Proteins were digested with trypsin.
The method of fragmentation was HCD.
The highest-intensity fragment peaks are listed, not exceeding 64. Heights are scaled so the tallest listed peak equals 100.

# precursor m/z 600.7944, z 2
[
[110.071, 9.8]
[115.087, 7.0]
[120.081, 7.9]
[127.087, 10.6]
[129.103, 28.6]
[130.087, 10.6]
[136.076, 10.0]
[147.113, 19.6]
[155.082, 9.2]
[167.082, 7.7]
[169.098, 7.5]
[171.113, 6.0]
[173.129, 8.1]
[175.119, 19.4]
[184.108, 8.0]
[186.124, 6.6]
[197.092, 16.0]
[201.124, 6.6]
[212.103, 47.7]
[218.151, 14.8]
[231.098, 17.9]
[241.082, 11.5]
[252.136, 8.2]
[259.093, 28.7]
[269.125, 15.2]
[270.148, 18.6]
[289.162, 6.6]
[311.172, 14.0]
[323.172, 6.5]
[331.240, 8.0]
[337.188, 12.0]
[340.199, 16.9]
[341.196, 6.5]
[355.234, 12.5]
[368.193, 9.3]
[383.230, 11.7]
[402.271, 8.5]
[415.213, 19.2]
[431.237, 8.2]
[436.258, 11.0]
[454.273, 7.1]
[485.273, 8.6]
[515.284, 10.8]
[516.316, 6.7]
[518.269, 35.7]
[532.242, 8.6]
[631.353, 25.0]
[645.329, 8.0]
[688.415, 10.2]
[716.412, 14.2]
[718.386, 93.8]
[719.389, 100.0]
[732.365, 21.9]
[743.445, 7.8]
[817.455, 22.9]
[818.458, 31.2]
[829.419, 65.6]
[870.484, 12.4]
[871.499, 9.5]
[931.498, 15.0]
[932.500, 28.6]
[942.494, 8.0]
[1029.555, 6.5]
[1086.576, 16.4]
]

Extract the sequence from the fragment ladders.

The 2+ precursor ion, m/z 600.7944, has neutral mass 1199.574 Da.

The y ions, taken from the C-terminus, build up from water plus a proton (19.018):
y1 175.119: +156.101 = R
y2 289.162: +114.043 = N
y4 532.242: +243.080 = maybe D + Q, or E + N; order not shown
y5 645.329: +113.087 = L/I
y6 732.365: +87.036 = S
y7 829.419: +97.054 = P
y8 942.494: +113.075 = L/I
Taking the last y ion from MH+ leaves 258.09 = possibly E + E

Combined: <258.09>LPSL<243.080>NR. These steps give only the mass of each gap. Each L may be isoleucine.

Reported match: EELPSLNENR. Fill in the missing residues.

258.09 Da is EE, whose residues add up to 258.085.
243.080 Da is NE, whose residues add up to 243.086.
Total: 1199.578 Da calculated, 1199.574 Da from the precursor.

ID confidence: high
Annotation:
175.119  y1
289.162  y2
532.242  y4
645.329  y5
323.172  y5^2
732.365  y6
829.419  y7
415.213  y7^2
942.494  y8
259.093  b2
241.082  b2-H2O
231.098  a2
Probable co-eluting peptide: IGPNVSISANAR (2+), giving b2 171.113, y4 431.237, y5 518.269, y6 631.353, y7 718.386, y8 817.455, y9 931.498